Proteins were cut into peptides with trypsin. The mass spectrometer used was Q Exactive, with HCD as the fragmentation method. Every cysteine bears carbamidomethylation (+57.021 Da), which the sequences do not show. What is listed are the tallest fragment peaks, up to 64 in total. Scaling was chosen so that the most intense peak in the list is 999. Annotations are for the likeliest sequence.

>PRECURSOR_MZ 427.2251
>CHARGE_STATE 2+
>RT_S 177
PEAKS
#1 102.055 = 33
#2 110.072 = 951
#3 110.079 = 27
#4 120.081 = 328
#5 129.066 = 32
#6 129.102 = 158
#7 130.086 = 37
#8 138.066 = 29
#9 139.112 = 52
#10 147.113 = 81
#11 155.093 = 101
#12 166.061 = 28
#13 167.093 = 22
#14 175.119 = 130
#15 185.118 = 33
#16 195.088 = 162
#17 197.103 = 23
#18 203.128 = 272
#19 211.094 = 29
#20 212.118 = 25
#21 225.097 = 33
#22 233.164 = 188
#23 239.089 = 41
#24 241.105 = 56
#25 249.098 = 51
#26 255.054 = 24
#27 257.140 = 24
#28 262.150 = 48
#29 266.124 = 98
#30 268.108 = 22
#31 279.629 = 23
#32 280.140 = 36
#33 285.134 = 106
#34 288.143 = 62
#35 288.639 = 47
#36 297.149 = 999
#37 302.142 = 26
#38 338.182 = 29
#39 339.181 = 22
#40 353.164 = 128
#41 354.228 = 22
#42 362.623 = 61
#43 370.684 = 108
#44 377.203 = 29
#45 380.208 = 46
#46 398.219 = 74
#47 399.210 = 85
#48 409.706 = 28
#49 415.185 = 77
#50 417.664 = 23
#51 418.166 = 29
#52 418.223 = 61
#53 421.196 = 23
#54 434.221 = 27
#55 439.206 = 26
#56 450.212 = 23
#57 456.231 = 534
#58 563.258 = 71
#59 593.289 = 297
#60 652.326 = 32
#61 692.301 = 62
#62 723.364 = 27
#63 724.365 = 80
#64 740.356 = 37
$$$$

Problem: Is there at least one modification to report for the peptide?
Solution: No modification to report.

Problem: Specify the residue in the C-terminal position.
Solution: Arginine (R).

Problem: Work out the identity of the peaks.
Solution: y1 = 175.119, y2 = 262.150, y3 = 399.210, y4 = 456.231, y5 = 593.289, y5(2+) = 297.149, y6 = 740.356, y6(2+) = 370.684, b3 = 398.219, y4-NH3 = 439.206, y5-H2O(2+) = 288.143, b3-H2O = 380.208, a2 = 233.164, prec-H2O(2+) = 418.223, internal HG-CO = 167.093, internal HG = 195.088, internal HS-CO = 197.103, internal HS = 225.097, internal FH-CO = 257.140, internal FH = 285.134, immonium H = 110.072, immonium F = 120.081

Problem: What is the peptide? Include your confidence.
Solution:
- LFHGHSR - 99%